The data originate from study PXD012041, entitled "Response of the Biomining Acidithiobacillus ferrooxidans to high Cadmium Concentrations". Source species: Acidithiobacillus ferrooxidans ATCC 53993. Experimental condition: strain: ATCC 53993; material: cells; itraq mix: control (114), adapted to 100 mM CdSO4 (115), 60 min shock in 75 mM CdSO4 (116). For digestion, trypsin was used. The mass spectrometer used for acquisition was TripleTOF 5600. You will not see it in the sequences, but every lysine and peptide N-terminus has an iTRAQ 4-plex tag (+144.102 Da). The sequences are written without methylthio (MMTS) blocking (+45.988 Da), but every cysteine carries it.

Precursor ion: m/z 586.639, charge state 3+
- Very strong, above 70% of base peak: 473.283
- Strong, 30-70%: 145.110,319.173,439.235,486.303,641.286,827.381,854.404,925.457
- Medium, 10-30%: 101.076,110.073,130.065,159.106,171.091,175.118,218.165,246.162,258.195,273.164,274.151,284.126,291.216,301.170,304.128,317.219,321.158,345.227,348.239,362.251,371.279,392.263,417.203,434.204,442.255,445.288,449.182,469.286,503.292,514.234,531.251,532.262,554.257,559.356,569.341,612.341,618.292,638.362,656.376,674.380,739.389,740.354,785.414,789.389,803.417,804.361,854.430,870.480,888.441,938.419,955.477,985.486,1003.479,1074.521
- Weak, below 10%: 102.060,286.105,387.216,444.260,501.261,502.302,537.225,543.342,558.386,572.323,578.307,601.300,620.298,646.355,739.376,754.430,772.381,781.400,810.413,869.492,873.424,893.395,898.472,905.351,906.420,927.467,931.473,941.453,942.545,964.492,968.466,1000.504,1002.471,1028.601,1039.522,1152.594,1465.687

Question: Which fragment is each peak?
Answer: y1 175.118; y3 439.235; y4 554.257; y5 641.286; y6 740.354; y7 827.381; b1 258.195; b2 371.279; b3 486.303; b5 674.380; b6 803.417; b7 931.473; y2-NH3 321.158; y4-NH3 537.225; y8-NH3 938.419; b4-H2O 569.341; b5-H2O 656.376; b6-H2O 785.414; b8-H2O 1000.504; whole tag 145.110

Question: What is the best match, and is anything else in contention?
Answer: ILDTSEQSVSDTYR
Reliability: 85%

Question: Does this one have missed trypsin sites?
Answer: No.